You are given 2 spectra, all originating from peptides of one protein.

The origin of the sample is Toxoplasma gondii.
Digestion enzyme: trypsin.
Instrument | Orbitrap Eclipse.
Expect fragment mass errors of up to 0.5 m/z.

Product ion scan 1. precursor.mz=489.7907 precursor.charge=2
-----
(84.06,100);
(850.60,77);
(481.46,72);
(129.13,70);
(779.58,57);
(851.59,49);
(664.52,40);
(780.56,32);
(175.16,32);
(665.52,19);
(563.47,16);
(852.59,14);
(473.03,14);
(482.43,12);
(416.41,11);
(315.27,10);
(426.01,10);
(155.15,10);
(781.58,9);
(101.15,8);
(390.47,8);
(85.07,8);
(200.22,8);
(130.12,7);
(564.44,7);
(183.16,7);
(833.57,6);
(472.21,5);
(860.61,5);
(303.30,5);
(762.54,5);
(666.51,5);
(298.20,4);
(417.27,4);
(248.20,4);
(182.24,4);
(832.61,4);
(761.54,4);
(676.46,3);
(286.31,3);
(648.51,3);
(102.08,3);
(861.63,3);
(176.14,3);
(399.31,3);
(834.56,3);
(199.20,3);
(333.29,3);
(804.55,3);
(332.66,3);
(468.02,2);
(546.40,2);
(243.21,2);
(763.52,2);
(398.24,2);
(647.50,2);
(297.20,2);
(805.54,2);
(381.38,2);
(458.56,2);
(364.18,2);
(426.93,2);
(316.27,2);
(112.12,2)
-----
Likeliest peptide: KADTFIKR 99%
Peak identities: 850.60 = y7, 779.58 = y6, 851.59 = y7 isotope, 664.52 = y5, 780.56 = y6 isotope, 175.16 = y1, 665.52 = y5 isotope, 563.47 = y4, 416.41 = y3, 315.27 = b3, 426.01 = y7(2+), 101.15 = a1, 390.47 = y6(2+), 200.22 = b2, 564.44 = y4 isotope, 183.16 = b2-NH3, 833.57 = y7-NH3, 303.30 = y2, 762.54 = y6-NH3, 298.20 = b3-NH3, 182.24 = b2-H2O, 832.61 = y7-H2O, 761.54 = y6-H2O, 676.46 = b6, 286.31 = y2-NH3, 648.51 = a6, 834.56 = y7-NH3 isotope, 804.55 = b7, 763.52 = y6-NH3 isotope, 647.50 = y5-NH3, 297.20 = b3-H2O

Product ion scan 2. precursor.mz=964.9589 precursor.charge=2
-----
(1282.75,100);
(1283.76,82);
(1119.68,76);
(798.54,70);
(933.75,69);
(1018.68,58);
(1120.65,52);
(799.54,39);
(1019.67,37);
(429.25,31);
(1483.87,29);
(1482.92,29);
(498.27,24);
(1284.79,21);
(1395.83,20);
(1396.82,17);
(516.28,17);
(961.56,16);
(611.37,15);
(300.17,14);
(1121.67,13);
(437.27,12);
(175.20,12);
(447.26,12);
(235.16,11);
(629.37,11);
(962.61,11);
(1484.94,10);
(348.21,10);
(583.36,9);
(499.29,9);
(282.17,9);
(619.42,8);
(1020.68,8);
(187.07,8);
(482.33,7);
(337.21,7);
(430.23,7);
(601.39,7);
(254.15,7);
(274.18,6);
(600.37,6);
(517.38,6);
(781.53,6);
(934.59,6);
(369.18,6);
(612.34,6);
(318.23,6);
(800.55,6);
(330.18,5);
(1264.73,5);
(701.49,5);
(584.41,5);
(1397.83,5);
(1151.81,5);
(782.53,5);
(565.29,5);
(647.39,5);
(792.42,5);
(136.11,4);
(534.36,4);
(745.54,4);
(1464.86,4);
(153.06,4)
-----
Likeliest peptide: EGIM(+15.99)SLYTGYPTYYVR 99%
Peak identities: 1282.75 = y10, 1283.76 = y10 isotope, 1119.68 = y9, 798.54 = y6, 1018.68 = y8, 1120.65 = y9 isotope, 799.54 = y6 isotope, 1019.67 = y8 isotope, 429.25 = b4-H2O, 1483.87 = y12 isotope, 1482.92 = y12, 1395.83 = y11, 1396.82 = y11 isotope, 516.28 = b5-H2O, 961.56 = y7, 300.17 = b3, 437.27 = y3, 175.20 = y1, 447.26 = b4, 629.37 = b6-H2O, 962.61 = y7 isotope, 583.36 = y4-NH3, 282.17 = b3-H2O, 619.42 = a6, 187.07 = b2, 274.18 = y2, 600.37 = y4, 517.38 = b5-H2O isotope, 781.53 = y6-NH3, 1264.73 = y10-H2O, 701.49 = y5, 647.39 = b6, 792.42 = b7-H2O, 136.11 = Imm-Y, 534.36 = b5

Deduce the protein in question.
2-oxoglutarate/malate translocase OMT (OMT, A0A125YNC4).

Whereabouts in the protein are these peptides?
KADTFIKR (20-27), EGIMSLYTGYPTYYVR (283-298).

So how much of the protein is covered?
Sequence coverage: 24/323 residues, 7%.